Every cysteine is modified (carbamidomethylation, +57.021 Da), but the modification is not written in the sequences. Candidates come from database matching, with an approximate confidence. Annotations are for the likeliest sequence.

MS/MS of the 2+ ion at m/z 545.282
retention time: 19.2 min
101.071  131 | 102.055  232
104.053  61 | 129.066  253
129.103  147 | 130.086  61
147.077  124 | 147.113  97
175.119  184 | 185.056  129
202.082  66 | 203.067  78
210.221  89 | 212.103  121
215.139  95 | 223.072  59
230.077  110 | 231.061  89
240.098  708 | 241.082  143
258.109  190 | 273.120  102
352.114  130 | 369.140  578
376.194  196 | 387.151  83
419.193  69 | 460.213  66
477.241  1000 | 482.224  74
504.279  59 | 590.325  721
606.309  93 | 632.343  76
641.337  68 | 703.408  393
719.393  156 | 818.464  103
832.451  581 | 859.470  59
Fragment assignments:
- y1 +R, 175.12
- y3 +SN, 376.19
- y4 +T, 477.24
- y5 +I, 590.33
- y6 +L, 703.41
- y7 +E, 832.45
- b2 +EQ, 258.11
- b3 +E, 387.15
- y4-NH3, 460.21
- b2-H2O, 240.10
- b2-NH3, 241.08
- b3-H2O, 369.14
- b4-H2O, 482.22
- a1, 102.06
- internal-SN, 202.08
- internal-IT, 215.14
- immonium Q, 101.07
Possible identities: {"EQELITSNR": 0.99}
Molecular formula: C44H76N14O18
Calculated monoisotopic mass: 1088.5462 Da
Explained intensity: 70%
Bonds covered: 6 of 8
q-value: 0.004
From protein: Rootletin-like isoform X1 (LOC116290534, A0A6P8HCS5)
Location: 865-873
Neutral mass: 1088.549 Da
Cleavage: one end was not made by the enzyme
Residues whose order the peaks leave open: E1-Q2, S7-N8

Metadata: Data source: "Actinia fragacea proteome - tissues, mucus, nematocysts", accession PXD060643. Material from Actinia fragacea was analysed. Conditions of this sample: extract: SDT buffer protein extract, trypsin digest. Digest: trypsin. The spectra come from Q Exactive HF, and fragmentation was by HCD.